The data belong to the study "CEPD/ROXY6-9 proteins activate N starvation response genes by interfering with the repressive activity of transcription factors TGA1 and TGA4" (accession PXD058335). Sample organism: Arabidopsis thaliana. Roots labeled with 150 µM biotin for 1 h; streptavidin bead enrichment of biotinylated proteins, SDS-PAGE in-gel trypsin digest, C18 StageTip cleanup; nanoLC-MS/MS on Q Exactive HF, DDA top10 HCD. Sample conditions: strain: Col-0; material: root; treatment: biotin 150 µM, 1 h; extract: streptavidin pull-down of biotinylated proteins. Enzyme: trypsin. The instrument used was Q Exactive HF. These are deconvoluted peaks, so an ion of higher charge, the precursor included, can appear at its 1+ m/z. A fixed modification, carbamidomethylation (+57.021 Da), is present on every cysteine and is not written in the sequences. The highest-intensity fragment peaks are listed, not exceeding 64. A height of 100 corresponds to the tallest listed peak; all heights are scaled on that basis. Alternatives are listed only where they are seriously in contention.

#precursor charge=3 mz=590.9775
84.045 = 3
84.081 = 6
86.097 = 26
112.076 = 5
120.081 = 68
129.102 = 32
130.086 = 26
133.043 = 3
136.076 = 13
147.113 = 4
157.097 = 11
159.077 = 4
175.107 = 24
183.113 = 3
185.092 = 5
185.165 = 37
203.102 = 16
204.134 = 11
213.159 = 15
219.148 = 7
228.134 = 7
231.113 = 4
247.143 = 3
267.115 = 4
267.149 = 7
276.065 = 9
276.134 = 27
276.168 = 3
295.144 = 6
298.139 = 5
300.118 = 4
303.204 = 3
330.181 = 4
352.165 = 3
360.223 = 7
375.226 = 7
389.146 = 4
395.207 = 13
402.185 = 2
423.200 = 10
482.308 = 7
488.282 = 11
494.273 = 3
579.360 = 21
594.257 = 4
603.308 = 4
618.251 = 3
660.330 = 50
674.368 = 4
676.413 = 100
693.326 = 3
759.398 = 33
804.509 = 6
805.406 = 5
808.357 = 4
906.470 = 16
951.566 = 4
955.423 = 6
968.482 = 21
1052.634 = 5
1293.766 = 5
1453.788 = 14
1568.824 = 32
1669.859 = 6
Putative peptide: TTDCLQTFKPPPPLR
ID confidence: confident, 99%
Other candidates: nothing close
Modified residues: only the fixed ones
Monoisotopic mass: 1769.9134 Da
Intensity explained: 44%
Residues the ladder does not order: L5-F8, P12-R15
Fragment matches:
y6	676.413
Imm-F	120.081
y13	1568.824
Imm-L/I	86.097
a2	175.107
y5	579.360
b2	203.102
y12	1453.788
internal-DC	276.065
y4	482.308
Imm-K-NH3	84.081
y7	804.509
y14	1669.859
b2-H2O	185.092
y11	1293.766
b3-H2O	300.118
internal-DCL	389.146
Imm-Q-NH3	84.045
internal-FK	276.168
Imm-C(cam)	133.043